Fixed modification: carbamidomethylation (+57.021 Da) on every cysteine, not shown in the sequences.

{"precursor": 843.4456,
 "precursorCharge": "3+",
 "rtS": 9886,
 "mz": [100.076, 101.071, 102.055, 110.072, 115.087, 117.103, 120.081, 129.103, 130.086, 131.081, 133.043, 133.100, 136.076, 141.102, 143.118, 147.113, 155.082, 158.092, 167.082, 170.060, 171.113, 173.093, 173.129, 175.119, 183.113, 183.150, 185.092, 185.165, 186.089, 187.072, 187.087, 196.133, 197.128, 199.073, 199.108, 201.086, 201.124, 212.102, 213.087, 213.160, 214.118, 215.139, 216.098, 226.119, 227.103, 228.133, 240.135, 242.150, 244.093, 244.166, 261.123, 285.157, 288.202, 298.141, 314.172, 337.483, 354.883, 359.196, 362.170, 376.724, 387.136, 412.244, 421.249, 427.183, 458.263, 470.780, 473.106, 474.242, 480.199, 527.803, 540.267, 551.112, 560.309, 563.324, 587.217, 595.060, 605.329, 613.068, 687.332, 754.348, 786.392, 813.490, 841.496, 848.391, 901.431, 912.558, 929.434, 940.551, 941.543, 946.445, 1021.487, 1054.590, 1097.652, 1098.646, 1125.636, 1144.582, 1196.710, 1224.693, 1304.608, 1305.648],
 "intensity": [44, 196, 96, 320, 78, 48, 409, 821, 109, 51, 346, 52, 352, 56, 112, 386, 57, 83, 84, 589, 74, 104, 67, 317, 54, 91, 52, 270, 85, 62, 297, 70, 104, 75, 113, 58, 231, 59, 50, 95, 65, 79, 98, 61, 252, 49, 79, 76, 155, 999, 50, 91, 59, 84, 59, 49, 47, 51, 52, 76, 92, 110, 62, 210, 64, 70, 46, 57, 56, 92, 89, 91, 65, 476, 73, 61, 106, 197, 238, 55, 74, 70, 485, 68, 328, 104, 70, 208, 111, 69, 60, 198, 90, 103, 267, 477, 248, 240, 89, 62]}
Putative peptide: LRGQLTTAVNAVCPEAELFVDPK
ID confidence: confident, 99%
Could also be: none
Mods: only the fixed ones
Molecular formula: C111H182N30O35S
Theoretical neutral mass: 2527.3105 Da
Mass error: +1.8 ppm
Share of listed intensity explained: 52%
Source protein: Probable ATP-dependent RNA helicase DHX37 (DHX37, Q8IY37)
Position in protein: 891-913
Precursor neutral mass: 2527.315 Da
Labelled peaks:
| m/z | ion |
|---|---|
| 244.166 | y2 |
| 129.103 | y1-H2O |
| 841.496 | b8 |
| 1144.582 | y10 |
| 563.324 | b11 2+ |
| 120.081 | immonium F |
| 147.113 | y1 |
| 133.043 | immonium C(cam) |
| 1125.636 | b11 |
| 1196.710 | a12 |
| 1224.693 | b12 |
| 687.332 | internal PEAELF |
| 427.183 | internal PEAE |
| 940.551 | b9 |
| 1054.590 | b10 |
| 101.071 | immonium Q |
| 412.244 | b8-H2O 2+ |
| 130.086 | y1-NH3 |
| 605.329 | y5 |
| 912.558 | a9 |
| 102.055 | immonium E |
| 527.803 | b10 2+ |
| 387.136 | internal CPE |
| 285.157 | internal AVN |
| 1304.608 | y11 |
| 540.267 | internal PEAEL |
| 298.141 | internal PEA |
| 376.724 | b7-H2O 2+ |
| 470.780 | b9 2+ |
| 813.490 | a8 |
| 458.263 | y4 |
| 421.249 | b8 2+ |
| 314.172 | internal AEL |
| 362.170 | internal FVD |
| 359.196 | y3 |

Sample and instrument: The sample is from Homo sapiens. Conditions of this sample: strain: HUVEC (primary human umbilical vein endothelial cells); material: endothelial cells; treatment: interleukin 1-beta; extract: nuclear protein fraction; method: label-free DDA, Q Exactive. The proteins had been digested by trypsin. Fragmentation method: HCD.